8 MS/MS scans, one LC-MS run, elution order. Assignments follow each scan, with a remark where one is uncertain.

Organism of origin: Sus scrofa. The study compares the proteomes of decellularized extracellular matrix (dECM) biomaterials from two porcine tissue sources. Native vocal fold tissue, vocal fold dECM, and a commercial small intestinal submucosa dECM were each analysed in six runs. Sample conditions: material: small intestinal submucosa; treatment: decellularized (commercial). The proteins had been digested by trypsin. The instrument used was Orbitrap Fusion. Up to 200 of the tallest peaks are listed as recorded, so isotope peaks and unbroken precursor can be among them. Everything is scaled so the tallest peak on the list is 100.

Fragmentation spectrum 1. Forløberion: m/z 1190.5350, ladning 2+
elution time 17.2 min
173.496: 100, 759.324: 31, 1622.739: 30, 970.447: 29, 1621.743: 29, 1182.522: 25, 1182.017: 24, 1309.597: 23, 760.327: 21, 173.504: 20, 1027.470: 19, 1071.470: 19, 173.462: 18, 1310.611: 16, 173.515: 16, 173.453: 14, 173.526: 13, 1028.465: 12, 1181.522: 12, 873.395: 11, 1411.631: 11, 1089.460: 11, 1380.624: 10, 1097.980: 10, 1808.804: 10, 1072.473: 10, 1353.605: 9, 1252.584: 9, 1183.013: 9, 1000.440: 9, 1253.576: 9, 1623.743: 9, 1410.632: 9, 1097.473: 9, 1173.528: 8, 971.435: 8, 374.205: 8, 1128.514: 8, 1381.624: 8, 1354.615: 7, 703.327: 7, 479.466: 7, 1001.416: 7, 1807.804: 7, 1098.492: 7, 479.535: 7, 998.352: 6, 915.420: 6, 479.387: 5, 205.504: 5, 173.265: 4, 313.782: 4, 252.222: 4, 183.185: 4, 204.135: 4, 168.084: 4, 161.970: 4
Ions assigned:
y(2): 204.135
y(7): 703.327
y(9): 873.395
y(10): 970.447
y(11): 1027.470
y(13): 1252.584
y(14): 1309.597
y(15): 1380.624
y(18): 1621.743
y(20): 1807.804
b(8): 759.324
b(11): 1000.440
b(12): 1071.470
b(15): 1353.605
b(16): 1410.632
prec-18^2: 1181.522
prec-17^2: 1182.017
b(8) iso1: 760.327
y(11) iso1: 1028.465
b(12) iso1: 1072.473
prec-17^2 iso1: 1182.522
prec-17^2 iso2: 1183.013
y(13) iso1: 1253.576
y(14) iso1: 1310.611
b(15) iso1: 1354.615
y(15) iso1: 1381.624
b(16) iso1: 1411.631
y(18) iso1: 1622.739
y(18) iso2: 1623.743
y(20) iso1: 1808.804
First choice: GESGNKGEP[Oxidation]GAAGPQGPP[Oxidation]GPSGEEGK, about even

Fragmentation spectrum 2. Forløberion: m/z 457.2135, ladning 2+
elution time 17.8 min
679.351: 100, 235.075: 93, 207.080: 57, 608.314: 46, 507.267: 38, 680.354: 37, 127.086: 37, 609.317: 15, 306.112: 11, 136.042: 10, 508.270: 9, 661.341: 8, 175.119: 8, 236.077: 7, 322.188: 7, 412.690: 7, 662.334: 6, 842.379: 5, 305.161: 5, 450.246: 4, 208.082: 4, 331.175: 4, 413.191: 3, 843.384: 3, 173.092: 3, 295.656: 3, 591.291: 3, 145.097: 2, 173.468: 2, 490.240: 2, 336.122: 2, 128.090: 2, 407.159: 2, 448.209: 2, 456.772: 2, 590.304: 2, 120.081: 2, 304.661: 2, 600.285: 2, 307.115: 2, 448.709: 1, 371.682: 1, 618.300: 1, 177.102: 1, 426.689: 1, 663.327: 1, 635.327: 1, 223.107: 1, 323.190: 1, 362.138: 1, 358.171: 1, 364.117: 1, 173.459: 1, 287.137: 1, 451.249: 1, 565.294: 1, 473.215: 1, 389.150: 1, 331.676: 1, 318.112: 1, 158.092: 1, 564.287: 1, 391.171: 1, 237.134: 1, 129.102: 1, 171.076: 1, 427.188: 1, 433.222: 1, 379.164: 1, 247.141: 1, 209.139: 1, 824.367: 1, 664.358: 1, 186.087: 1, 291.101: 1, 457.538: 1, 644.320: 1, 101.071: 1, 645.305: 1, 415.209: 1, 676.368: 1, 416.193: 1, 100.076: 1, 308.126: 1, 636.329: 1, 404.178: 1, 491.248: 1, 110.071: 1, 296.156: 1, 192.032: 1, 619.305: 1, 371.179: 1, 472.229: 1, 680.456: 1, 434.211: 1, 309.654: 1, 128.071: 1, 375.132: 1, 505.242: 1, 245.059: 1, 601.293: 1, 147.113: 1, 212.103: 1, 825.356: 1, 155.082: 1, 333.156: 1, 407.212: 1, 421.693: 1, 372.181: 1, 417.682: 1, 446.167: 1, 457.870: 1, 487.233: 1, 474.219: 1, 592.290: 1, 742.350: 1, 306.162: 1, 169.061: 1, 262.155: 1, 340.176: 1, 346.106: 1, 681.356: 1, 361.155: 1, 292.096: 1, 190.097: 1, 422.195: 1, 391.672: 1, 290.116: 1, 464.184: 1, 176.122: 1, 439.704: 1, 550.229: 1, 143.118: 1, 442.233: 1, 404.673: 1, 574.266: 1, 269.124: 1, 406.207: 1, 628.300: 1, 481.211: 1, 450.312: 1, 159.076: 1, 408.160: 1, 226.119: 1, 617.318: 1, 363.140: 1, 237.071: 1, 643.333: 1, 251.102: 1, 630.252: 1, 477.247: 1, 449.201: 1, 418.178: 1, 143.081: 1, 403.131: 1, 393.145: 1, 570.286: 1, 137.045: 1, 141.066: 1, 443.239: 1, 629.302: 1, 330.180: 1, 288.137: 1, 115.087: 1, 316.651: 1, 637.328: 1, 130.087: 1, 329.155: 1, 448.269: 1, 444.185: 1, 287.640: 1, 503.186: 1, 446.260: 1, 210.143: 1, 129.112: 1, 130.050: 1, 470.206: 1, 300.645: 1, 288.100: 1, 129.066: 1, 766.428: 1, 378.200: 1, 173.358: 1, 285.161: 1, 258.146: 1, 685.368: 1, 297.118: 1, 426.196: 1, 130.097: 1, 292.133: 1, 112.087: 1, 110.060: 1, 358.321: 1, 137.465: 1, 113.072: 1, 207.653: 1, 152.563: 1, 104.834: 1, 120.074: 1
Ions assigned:
y(1): 175.119
y(2): 322.188
y(3): 450.246
y(4): 507.267
y(5): 608.314
y(5)^2: 304.661
y(6): 679.351
y(6)^2: 340.176
y(7): 842.379
y(7)^2: 421.693
b(2): 235.075
b(3): 306.112
b(4): 407.159
b(5): 464.184
y(1)-17: 158.092
y(2)-17: 305.161
y(3)-17: 433.222
y(4)-17: 490.240
y(5)-18: 590.304
y(5)-17: 591.291
y(5)-18^2: 295.656
y(6)-18: 661.341
y(6)-18^2: 331.175
y(7)-18: 824.367
y(7)-17: 825.356
y(7)-18^2: 412.690
b(3)-18: 288.100
b(4)-18: 389.150
b(5)-18: 446.167
a(2): 207.080
a(4): 379.164
prec-18^2: 448.209
int. TG-18: 141.066
int. AT-28: 145.097
int. AT-18: 155.082
int. TG: 159.076
int. AT: 173.092
int. GQ: 186.087
int. TGQ-18: 269.124
int. TGQ: 287.137
int. M[Dioxidation]AT-18: 318.112
int. GQF: 333.156
int. M[Dioxidation]AT: 336.122
int. ATGQ: 358.171
int. M[Dioxidation]ATG: 393.145
Imm-Q: 101.071
Imm-R-17: 112.087
Imm-F: 120.081
Imm-R: 129.112
y(1) iso1: 176.122
a(2) iso1: 208.082
b(2) iso1: 236.077
int. TGQ iso1: 288.137
y(5)-18^2 iso1: 296.156
y(2)-17 iso1: 306.162
b(3) iso1: 307.115
y(2) iso1: 323.190
y(6)-18^2 iso1: 331.676
b(4) iso1: 408.160
y(7)-18^2 iso1: 413.191
y(7)^2 iso1: 422.195
prec-18^2 iso1: 448.709
y(3) iso1: 451.249
y(4)-17 iso1: 491.248
y(4) iso1: 508.270
y(5)-17 iso1: 592.290
y(5) iso1: 609.317
y(6) iso1: 680.354
y(6) iso2: 681.356
y(7) iso1: 843.384
First choice: AM[Dioxidation]ATGQFR, highly likely
Precursor error: +0.1 ppm
Share of listed intensity explained: 81%
Residues whose order the peaks leave open: none

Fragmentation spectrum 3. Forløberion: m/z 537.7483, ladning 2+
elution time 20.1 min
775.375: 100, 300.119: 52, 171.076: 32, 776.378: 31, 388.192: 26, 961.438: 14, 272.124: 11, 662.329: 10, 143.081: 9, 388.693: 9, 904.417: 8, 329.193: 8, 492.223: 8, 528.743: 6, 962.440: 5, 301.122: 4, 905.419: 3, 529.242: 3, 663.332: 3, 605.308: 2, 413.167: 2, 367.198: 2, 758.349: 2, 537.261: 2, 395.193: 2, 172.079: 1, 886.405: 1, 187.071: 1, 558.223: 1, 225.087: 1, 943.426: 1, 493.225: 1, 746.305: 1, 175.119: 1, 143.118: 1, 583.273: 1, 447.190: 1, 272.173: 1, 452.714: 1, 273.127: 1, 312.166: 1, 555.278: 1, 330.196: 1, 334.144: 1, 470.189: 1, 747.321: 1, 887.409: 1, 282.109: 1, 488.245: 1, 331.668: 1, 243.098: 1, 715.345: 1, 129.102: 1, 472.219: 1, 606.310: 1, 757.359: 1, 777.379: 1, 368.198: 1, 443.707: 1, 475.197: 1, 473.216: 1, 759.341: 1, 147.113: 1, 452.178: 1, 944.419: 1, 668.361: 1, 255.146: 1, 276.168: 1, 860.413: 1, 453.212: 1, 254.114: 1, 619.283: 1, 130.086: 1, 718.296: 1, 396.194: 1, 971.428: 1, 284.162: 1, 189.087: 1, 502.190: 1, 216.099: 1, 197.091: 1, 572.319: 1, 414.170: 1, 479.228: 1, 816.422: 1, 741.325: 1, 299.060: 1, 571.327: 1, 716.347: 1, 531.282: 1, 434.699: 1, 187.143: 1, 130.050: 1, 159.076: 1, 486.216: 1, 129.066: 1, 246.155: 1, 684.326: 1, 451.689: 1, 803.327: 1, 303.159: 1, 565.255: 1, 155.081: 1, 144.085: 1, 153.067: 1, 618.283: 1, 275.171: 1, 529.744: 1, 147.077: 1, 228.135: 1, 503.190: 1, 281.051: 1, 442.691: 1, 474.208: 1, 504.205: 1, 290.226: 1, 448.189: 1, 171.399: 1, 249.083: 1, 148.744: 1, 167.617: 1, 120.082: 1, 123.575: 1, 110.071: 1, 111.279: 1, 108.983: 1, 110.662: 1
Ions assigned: no ion series assigned
First choice: unknown

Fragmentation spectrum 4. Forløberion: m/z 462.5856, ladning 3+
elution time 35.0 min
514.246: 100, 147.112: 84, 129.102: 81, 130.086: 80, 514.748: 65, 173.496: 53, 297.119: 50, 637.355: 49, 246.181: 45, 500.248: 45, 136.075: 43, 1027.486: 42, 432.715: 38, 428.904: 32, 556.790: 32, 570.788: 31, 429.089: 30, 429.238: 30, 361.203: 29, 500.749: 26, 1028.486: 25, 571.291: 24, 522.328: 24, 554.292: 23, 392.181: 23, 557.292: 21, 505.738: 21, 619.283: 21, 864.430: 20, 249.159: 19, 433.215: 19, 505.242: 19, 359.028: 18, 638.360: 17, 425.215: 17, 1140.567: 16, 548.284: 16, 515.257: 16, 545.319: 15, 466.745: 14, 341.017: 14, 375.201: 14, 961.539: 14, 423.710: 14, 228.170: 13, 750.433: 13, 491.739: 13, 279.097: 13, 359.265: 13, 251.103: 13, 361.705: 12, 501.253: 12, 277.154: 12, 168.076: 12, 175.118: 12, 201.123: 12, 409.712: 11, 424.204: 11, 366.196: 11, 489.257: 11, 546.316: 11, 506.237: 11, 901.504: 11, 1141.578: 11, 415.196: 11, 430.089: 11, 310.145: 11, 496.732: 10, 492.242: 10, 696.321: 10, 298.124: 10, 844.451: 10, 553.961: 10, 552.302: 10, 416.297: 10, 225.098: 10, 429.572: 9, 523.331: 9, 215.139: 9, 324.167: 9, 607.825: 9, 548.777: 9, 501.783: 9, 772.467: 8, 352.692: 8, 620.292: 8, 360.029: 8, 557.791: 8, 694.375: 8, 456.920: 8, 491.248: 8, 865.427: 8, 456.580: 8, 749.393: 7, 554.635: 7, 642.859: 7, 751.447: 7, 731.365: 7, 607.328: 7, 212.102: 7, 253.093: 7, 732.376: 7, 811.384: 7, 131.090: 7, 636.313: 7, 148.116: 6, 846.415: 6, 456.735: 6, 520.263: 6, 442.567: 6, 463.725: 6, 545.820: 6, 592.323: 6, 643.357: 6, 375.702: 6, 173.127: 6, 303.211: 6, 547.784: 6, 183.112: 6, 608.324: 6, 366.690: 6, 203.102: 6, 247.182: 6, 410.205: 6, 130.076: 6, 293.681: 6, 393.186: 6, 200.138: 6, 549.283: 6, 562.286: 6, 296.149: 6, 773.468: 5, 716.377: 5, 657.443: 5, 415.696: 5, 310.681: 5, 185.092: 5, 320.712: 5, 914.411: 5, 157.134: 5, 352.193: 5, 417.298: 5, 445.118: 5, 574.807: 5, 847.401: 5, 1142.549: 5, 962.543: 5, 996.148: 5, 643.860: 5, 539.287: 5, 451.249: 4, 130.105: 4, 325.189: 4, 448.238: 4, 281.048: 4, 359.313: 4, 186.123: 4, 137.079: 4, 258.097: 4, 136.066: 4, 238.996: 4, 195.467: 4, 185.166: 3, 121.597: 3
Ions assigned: no ion series assigned
First choice: unassigned

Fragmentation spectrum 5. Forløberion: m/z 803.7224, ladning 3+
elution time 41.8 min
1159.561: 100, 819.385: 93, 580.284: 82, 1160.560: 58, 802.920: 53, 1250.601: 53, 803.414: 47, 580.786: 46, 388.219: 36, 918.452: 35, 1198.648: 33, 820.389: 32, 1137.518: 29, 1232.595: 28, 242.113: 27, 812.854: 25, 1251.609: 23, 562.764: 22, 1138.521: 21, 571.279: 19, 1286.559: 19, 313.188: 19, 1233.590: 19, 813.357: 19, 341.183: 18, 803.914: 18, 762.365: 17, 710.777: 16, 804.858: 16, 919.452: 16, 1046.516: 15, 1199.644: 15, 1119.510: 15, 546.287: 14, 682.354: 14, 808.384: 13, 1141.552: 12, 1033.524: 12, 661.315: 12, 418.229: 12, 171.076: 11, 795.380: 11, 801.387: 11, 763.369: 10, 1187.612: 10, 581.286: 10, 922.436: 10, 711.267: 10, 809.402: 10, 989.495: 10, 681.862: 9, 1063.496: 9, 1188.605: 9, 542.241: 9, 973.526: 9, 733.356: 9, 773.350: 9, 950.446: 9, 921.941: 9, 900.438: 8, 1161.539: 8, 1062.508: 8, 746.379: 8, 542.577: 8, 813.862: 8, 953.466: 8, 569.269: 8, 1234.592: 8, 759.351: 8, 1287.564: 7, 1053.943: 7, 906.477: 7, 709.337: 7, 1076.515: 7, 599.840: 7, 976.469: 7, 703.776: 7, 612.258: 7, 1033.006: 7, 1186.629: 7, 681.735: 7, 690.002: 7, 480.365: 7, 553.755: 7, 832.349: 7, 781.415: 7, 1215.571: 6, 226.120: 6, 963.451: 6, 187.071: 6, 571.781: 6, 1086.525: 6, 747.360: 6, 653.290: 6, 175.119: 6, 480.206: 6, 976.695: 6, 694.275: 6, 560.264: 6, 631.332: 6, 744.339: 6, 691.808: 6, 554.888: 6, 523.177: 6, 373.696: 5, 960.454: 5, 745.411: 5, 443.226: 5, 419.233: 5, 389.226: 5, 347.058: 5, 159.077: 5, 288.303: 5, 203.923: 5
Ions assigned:
y(4): 388.219
y(6): 546.287
y(7): 661.315
y(8): 762.365
y(9): 819.385
y(10): 918.452
y(11): 989.495
y(12): 1046.516
y(13): 1159.561
y(13)^2: 580.284
y(18)^2: 801.387
y(23)^2: 1033.006
b(2): 187.071
b(7): 612.258
b(9): 808.384
b(13): 1137.518
b(14): 1250.601
y(10)-18: 900.438
y(13)-18: 1141.552
y(13)-18^2: 571.279
b(13)-18: 1119.510
b(14)-18: 1232.595
a(2): 159.077
int. P[Oxidation]G: 171.076
int. P[Oxidation]GA: 242.113
int. PVGS: 341.183
y(4) iso1: 389.226
y(13)-18^2 iso1: 571.781
y(13)^2 iso1: 580.786
y(13)^2 iso2: 581.286
y(8) iso1: 763.369
y(9) iso1: 820.389
y(10) iso1: 919.452
b(13) iso1: 1138.521
y(13) iso1: 1160.560
b(14)-18 iso1: 1233.590
b(14)-18 iso2: 1234.592
b(14) iso1: 1251.609
First choice: GETGPP[Oxidation]GPVGSQGLP[Oxidation]GAVGTDGTP[Oxidation]GAK, more likely than not

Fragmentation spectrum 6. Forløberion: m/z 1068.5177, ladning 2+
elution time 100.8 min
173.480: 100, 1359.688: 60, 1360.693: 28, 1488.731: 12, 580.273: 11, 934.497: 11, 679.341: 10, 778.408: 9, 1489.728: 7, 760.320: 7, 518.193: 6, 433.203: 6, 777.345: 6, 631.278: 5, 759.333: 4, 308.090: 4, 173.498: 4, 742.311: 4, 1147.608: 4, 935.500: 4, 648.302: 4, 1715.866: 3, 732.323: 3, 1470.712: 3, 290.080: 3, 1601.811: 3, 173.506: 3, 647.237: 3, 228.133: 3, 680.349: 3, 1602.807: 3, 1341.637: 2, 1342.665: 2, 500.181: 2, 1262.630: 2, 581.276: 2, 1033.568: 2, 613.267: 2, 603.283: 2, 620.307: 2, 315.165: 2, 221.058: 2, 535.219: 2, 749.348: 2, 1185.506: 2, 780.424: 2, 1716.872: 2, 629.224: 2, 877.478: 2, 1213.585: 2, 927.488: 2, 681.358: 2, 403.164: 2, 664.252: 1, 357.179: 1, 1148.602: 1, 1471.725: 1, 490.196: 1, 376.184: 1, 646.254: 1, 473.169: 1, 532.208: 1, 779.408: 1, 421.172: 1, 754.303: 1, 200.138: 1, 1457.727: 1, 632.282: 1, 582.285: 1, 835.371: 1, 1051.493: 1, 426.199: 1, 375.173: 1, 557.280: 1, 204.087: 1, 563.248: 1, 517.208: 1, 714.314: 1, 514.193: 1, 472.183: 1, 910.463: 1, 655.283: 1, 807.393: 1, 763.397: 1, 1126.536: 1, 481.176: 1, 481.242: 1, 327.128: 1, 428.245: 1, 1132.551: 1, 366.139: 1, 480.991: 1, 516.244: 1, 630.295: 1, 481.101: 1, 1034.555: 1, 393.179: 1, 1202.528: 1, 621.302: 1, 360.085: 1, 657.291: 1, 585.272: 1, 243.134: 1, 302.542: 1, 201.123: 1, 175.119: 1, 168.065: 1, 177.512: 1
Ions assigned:
y(3): 376.184
y(4): 433.203
y(5): 580.273
y(6): 679.341
y(7): 778.408
y(8): 877.478
y(9): 934.497
y(10): 1033.568
y(11): 1147.608
y(12): 1262.630
y(13): 1359.688
y(14): 1488.731
y(15): 1601.811
y(16): 1715.866
b(2): 221.058
b(3): 308.090
b(4): 421.172
b(5): 535.219
b(6): 648.302
b(7): 777.345
b(11): 1202.528
y(5)-17: 563.248
y(13)-17: 1342.665
y(14)-18: 1470.712
b(3)-18: 290.080
b(4)-18: 403.164
b(5)-18: 517.208
b(5)-17: 518.193
b(6)-18: 630.295
b(6)-17: 631.278
b(7)-18: 759.333
b(7)-17: 760.320
b(11)-17: 1185.506
a(4): 393.179
a(6): 620.307
a(7): 749.348
int. LN-28: 200.138
int. SL: 201.123
int. LN: 228.133
int. LE: 243.134
int. SLN: 315.165
int. PDN: 327.128
int. NLE: 357.179
int. PDNV: 426.199
int. PDNVGV: 582.285
y(5) iso1: 581.276
b(6)-17 iso1: 632.282
y(6) iso1: 680.349
y(6) iso2: 681.358
y(7) iso1: 779.408
y(9) iso1: 935.500
y(11) iso1: 1148.602
y(13) iso1: 1360.693
y(14)-18 iso1: 1471.725
y(14) iso1: 1489.728
y(15) iso1: 1602.807
y(16) iso1: 1716.872
First choice: GM[Dioxidation]SLNLEPDNVGVVVFGNDK, highly likely
Precursor error: +0.2 ppm
Share of listed intensity explained: 61%
Residues whose order the peaks leave open: G1-M2, N18-K20

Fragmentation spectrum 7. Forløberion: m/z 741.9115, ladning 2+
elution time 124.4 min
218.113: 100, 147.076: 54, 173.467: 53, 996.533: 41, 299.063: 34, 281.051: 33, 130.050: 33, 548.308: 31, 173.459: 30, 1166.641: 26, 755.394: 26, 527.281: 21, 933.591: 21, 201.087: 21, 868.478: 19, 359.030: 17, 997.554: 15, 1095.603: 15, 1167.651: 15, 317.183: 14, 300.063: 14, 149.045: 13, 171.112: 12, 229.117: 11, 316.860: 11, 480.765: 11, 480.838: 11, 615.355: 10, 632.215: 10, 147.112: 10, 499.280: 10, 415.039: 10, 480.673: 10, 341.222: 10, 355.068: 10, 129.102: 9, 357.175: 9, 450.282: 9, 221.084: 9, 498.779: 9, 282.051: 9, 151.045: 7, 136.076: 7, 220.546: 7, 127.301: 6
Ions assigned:
y(1): 147.076
y(2): 218.113
y(3): 317.183
b(2): 229.117
b(5): 527.281
b(7): 755.394
b(8): 868.478
b(9): 996.533
b(10): 1095.603
b(11): 1166.641
y(1)-17: 130.050
y(2)-17: 201.087
int. IG: 171.112
int. QDL: 357.175
b(11) iso1: 1167.651
First choice: LDIGQDLIQVAVAQ, almost certain
Precursor error: -0.3 ppm
Share of listed intensity explained: 48%
Residues whose order the peaks leave open: L1-D2, I3-Q5, D6-L7

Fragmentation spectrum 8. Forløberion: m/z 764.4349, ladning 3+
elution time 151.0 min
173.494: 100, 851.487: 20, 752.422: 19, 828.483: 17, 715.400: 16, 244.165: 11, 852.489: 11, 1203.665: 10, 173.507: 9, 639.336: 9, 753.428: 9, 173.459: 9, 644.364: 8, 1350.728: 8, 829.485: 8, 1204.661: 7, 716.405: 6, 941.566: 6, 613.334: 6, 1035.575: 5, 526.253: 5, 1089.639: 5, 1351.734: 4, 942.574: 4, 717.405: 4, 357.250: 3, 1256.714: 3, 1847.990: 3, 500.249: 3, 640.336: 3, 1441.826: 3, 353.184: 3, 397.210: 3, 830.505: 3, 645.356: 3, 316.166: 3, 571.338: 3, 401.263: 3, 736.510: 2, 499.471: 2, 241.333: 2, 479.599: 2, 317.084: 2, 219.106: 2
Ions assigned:
y(2): 244.165
y(3): 357.250
y(6): 644.364
y(7): 715.400
y(8): 828.483
y(9): 941.566
y(12): 1256.714
b(4): 397.210
b(5): 526.253
b(6): 639.336
b(7): 752.422
b(8): 851.487
b(10): 1035.575
b(12): 1203.665
b(13): 1350.728
y(11)-18^2: 571.338
int. PAF: 316.166
int. PSPA: 353.184
int. PSPAF: 500.249
int. PSPAFI: 613.334
b(6) iso1: 640.336
y(7) iso1: 716.405
y(7) iso2: 717.405
b(7) iso1: 753.428
y(8) iso1: 829.485
b(8) iso1: 852.489
y(9) iso1: 942.574
b(12) iso1: 1204.661
b(13) iso1: 1351.734
First choice: PGELELIVPSPAFILAAESLPK, almost certain
Precursor error: +0.2 ppm
Share of listed intensity explained: 59%
Residues whose order the peaks leave open: P1-L4, P9-S10, P11-A12, A17-S19, P21-K22